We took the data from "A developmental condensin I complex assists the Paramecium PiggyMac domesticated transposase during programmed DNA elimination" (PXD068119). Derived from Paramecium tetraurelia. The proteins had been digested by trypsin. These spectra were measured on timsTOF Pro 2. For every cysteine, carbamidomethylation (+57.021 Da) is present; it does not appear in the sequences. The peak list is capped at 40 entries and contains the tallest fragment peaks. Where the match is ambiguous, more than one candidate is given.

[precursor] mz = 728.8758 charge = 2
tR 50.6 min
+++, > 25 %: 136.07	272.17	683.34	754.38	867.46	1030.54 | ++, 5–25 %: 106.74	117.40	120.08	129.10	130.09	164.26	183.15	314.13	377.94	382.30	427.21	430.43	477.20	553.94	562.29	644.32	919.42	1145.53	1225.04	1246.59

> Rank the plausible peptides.
#1 LPTDYLAPNAEPR (99%)

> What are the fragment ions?
y6: 683.34
y7: 754.38
y8: 867.46
y2: 272.17
immonium Y: 136.07
y9: 1030.54
y11: 1246.59
y10: 1145.53
internal PTD: 314.13
b4: 427.21
a2: 183.15

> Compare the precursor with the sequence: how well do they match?
From the calculated m/z, 728.8752, an error of +0.9 ppm follows.

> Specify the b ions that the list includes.
b4.